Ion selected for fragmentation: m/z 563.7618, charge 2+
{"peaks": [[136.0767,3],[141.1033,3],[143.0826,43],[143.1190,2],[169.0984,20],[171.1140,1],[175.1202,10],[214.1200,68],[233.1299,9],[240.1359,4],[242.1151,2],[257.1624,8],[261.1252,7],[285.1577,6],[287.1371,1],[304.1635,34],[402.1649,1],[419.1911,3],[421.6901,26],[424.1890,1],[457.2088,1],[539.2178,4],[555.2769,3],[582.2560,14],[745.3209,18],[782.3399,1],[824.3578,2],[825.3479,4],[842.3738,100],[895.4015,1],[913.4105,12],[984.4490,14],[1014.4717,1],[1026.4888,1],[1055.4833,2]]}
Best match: AAAAPYYDER (0.99)
Modified residues: none | Molecular formula: C50H71N13O17 | Monoisotopic mass: 1125.5091 Da | Error: -0.0 ppm | Explained intensity: 97% | Source protein: Cleavage and polyadenylation specificity factor subunit 6 (LOC113500207, A0A7E5W943) | Position in protein: 712-721 | Organism: Trichoplusia ni | Neutral mass: 1125.509 Da
What each peak is: 175.1202 -> y1 | 304.1635 -> y2 | 419.1911 -> y3 | 582.2560 -> y4 | 745.3209 -> y5 | 842.3738 -> y6 | 421.6901 -> y6++ | 913.4105 -> y7 | 457.2088 -> y7++ | 984.4490 -> y8 | 1055.4833 -> y9 | 143.0826 -> b2 | 214.1200 -> b3 | 285.1577 -> b4 | 287.1371 -> y2-NH3 | 402.1649 -> y3-NH3 | 824.3578 -> y6-H2O | 825.3479 -> y6-NH3 | 895.4015 -> y7-H2O | 257.1624 -> a4 | 141.1033 -> int(AP-CO) | 169.0984 -> int(AP) | 233.1299 -> int(PY-CO) | 240.1359 -> int(AAP) | 261.1252 -> int(PY) | 424.1890 -> int(PYY) | 539.2178 -> int(PYYD) | 136.0767 -> Y immonium

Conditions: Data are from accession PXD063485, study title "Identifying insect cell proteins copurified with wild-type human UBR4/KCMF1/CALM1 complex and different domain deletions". The sample was taken from Trichoplusia ni. Human UBR4/KCMF1/CALM1 E4 ubiquitin ligase complexes (wild type and deletions of the KCMF1 ZZ-DZB domain, the UBR4 BS2 domain or the UBR4 UBL domain) were purified from insect cells. LC-MS identified insect proteins that copurify with the complexes, looking for proteins lost on domain deletion. Digests with three proteases were used to map the native N-termini of the copurified proteins. Each run is a combined search result covering several complex variants. The sample: strain: High Five cells; material: purified recombinant human UBR4/KCMF1/CALM1 complex with copurified insect proteins; extract: HisTrap affinity and size-exclusion purification. Protease for the digest: trypsin. Fragmentation: HCD; instrument: Orbitrap Exploris 480.